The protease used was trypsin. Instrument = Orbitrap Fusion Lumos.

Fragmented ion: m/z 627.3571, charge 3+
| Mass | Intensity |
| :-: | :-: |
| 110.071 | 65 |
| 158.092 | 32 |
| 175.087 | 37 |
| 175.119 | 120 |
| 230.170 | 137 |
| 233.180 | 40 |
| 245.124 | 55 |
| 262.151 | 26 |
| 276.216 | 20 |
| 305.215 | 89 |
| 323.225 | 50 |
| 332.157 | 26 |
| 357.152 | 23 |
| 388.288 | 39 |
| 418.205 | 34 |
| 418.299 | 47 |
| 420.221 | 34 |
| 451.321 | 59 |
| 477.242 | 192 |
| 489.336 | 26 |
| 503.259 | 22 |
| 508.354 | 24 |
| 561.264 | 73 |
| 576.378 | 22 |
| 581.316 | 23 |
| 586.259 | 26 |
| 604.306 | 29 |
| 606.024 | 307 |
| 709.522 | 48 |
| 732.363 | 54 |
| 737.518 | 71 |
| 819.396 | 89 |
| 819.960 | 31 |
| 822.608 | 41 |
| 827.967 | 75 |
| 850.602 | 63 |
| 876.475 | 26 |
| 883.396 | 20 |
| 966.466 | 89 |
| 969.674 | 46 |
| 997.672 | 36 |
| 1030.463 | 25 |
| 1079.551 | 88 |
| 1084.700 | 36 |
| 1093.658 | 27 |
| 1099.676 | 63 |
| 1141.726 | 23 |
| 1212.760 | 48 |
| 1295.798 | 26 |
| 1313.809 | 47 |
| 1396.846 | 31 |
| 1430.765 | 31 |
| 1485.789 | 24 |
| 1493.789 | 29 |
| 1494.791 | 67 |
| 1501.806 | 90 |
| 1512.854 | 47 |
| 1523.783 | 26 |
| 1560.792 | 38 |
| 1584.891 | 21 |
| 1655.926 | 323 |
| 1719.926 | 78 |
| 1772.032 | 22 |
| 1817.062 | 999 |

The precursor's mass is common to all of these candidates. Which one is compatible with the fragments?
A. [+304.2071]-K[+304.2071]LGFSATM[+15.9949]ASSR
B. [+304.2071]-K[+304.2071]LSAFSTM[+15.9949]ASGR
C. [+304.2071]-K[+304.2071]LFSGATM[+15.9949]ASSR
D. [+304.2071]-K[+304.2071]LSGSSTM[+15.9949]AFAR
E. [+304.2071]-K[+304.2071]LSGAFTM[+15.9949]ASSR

The answer is C. Matched b and y ions stand at 9 for A, 4 for B, 12 for C, 4 for D and 8 for E.

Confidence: very high
Fragment annotation: 606.024 parent-CH4SO^3; 175.119 y1; 819.396 y9-CH4SO; 966.466 y10-CH4SO; 305.215 whole tag; 1079.551 y11-CH4SO; 737.518 b1; 850.602 b2; 245.124 y2-NH3; 732.363 y8-CH4SO; 709.522 a1; 1212.760 b6; 1313.809 b7; 969.674 a3; 822.608 a2; 1084.700 b4; 997.672 b3; 420.221 y4; 158.092 y1-NH3; 1396.846 b8-CH4SO; 604.306 y6-CH4SO; 262.151 y2; 1295.798 b7-H2O; 332.157 y3-NH3; 1030.463 y10; 1141.726 b5; 503.259 y5-CH4SO; 883.396 y9